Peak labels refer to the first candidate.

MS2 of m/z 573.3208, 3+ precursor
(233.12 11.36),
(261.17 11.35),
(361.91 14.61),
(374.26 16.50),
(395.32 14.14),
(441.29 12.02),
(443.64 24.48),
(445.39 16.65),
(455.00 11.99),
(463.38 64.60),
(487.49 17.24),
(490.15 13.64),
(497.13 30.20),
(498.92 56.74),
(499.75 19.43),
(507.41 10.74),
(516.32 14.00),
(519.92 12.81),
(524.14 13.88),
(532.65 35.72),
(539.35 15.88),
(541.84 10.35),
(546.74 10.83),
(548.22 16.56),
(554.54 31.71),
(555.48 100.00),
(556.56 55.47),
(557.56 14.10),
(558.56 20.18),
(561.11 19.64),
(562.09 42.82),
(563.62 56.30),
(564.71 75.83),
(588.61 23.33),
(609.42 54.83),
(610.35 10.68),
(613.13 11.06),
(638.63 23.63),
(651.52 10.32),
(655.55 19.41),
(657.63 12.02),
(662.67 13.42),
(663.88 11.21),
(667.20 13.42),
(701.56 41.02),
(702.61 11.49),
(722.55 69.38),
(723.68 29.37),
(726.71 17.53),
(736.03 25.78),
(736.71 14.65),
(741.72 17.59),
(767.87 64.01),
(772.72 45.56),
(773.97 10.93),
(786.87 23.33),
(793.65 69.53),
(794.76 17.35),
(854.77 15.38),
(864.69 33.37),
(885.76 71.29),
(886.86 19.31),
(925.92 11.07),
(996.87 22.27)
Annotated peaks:
  361.91 y6++
  395.32 y3
  463.38 b10++
  490.15 b11-H2O++
  497.13 y9++
  498.92 b11++
  532.65 y10++
  546.74 b12-H2O++
  555.48 b12++
  609.42 y5
  610.35 y5 iso1
  613.13 b13++
  638.63 y12++ or b7-NH3
  655.55 b7
  662.67 b14++
  667.20 y13++
  722.55 y6
  723.68 y6 iso1
  726.71 b8
  736.03 b15++
  767.87 y15++
  786.87 b16++
  793.65 y7
  794.76 y7 iso1
  854.77 b9
  864.69 y8
  996.87 b11
Best candidate: ALNSGIVAQAALDVFTK
Confidence: very high
Other possibilities: none close
Formula: C77H128N20O24 | Calculated mass: 1716.9410 Da | Mass error: -0.3 ppm | Explained intensity: 51% | Cleavages seen: 12 of 16 | Neutral mass: 1716.941 Da | Order not shown by the fragments: A1-L2, N3-S4, G5-V7

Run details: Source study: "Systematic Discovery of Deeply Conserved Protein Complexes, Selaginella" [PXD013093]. Derived from Selaginella moellendorffii. Recorded for this sample: run type: fraction series; material: green tissue; extract: native protein extract, size exclusion chromatography; fraction: SEC fraction 04. Proteins were cut into peptides with trypsin. Instrument = Orbitrap Fusion Lumos. Low-resolution MS/MS; allow 0.5 m/z on fragment masses.